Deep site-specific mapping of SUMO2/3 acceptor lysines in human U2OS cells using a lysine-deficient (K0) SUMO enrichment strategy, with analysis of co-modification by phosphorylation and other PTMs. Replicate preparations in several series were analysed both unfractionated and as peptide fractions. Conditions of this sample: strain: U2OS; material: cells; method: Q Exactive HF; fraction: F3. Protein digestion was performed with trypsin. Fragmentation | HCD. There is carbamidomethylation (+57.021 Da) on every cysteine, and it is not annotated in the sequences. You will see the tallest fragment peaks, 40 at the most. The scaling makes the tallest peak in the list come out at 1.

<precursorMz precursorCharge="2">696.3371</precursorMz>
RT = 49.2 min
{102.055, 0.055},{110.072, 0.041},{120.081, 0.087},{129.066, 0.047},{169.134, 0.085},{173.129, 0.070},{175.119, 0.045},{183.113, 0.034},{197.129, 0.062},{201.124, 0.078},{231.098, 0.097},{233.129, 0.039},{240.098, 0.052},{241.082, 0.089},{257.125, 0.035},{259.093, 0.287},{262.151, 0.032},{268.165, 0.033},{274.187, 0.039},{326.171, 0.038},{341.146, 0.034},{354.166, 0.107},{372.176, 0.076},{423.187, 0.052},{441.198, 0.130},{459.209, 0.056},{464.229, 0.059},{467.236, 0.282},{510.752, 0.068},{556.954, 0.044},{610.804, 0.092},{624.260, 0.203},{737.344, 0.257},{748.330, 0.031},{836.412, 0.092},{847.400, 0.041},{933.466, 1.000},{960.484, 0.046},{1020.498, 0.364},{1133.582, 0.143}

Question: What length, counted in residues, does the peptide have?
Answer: 12 residues long.

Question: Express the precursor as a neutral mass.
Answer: In daltons, 1390.660, from (m/z − 1.00728) × 2.

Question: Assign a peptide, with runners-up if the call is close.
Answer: EELSPVLCMASR
Conf.: 99%

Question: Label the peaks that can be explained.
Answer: y(8) at 933.466 | y(9) at 1020.498 | b(2) at 259.093 | y(8) 2+ at 467.236 | y(6) at 737.344 | y(5) at 624.260 | y(10) at 1133.582 | b(4)-H2O at 441.198 | b(3)-H2O at 354.166 | a(2) at 231.098 | y(7) at 836.412 | b(2)-H2O at 241.082 | internal PV-CO at 169.134 | internal LS at 201.124 | b(3) at 372.176 | internal LS-CO at 173.129 | y(9) 2+ at 510.752 | internal PV at 197.129 | y(4) at 464.229 | b(4) at 459.209 | a(1) at 102.055 | y(1) at 175.119 | internal LS-H2O at 183.113 | y(2) at 262.151

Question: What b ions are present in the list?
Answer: b2, b3 and b4.